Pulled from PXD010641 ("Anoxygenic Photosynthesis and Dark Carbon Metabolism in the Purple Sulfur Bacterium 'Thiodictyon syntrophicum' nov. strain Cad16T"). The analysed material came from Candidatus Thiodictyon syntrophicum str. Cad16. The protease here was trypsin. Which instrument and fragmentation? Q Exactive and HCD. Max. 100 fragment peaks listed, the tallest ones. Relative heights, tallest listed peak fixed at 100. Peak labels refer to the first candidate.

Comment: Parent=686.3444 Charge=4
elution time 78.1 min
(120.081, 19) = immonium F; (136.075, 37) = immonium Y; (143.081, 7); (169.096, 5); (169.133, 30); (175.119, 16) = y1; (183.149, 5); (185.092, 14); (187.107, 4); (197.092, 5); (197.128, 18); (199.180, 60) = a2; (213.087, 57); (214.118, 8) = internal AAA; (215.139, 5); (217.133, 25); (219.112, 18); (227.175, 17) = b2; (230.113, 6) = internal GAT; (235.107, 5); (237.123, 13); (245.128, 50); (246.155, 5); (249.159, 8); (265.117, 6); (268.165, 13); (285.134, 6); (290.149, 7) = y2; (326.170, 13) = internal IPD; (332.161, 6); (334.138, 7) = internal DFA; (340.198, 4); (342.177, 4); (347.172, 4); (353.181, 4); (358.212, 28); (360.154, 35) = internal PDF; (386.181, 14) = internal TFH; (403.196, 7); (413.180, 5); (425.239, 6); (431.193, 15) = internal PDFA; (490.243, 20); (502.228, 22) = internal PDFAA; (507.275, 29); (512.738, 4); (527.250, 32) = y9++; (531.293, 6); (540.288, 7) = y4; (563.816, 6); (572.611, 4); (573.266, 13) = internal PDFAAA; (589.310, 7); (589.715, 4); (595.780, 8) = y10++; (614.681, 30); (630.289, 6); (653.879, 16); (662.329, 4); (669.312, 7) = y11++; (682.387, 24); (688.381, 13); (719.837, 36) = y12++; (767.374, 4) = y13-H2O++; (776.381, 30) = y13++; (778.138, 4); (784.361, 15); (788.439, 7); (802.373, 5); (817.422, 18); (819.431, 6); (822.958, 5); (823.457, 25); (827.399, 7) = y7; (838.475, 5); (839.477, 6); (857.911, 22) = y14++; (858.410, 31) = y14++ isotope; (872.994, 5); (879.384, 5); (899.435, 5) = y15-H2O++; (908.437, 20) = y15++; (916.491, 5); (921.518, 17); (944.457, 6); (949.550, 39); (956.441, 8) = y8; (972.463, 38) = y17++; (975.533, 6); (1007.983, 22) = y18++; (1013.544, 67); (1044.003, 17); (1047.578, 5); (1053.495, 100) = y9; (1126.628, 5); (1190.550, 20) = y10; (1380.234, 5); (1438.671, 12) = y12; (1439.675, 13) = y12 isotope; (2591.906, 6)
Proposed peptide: IIPDFAAAGATYITFHPEASEHIDR
How sure: 99%
Theoretical neutral mass: 2741.3449 Da
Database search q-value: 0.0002
Species: Candidatus Thiodictyon